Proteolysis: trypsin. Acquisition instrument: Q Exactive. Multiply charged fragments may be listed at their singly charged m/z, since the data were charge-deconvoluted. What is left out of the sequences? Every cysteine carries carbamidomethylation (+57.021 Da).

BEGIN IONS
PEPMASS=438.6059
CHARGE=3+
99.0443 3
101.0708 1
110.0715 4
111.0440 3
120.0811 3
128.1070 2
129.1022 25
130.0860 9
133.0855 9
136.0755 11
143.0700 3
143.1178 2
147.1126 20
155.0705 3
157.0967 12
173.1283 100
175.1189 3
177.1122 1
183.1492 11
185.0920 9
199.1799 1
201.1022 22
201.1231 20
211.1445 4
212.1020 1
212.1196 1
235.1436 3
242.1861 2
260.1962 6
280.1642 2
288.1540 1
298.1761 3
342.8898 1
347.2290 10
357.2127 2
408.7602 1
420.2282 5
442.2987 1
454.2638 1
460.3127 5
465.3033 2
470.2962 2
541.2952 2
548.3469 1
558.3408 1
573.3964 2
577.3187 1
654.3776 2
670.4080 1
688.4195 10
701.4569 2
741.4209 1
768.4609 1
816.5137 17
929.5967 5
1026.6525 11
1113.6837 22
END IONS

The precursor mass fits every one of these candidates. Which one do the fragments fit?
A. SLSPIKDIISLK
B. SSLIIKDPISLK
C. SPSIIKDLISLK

Which one? A, SLSPIKDIISLK. Matched b and y ions by option: 15 for A, 6 for B and 12 for C.

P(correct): 0.99
Ions assigned: y1-H2O = 129.1022 | y1-NH3 = 130.0860 | y1 = 147.1126 | SP-CO internal = 157.0967 | a2 = 173.1283 | PI-CO internal = 183.1492 | SP internal = 185.0920 | b2 = 201.1231 | PI internal = 211.1445 | y2-H2O = 242.1861 | y2 = 260.1962 | LSP-H2O internal = 280.1642 | b3 = 288.1540 | LSP internal = 298.1761 | y9 3+ = 342.8898 | y3 = 347.2290 | IKD internal = 357.2127 | y7 2+ = 408.7602 | y4-H2O = 442.2987 | PIKD internal = 454.2638 | y4 = 460.3127 | y8 2+ = 465.3033 | IKDI internal = 470.2962 | y10-H2O 2+ = 548.3469 | y5 = 573.3964 | y6-H2O = 670.4080 | y6 = 688.4195 | b7 = 741.4209 | y7 = 816.5137 | y8 = 929.5967 | y9 = 1026.6525 | y10 = 1113.6837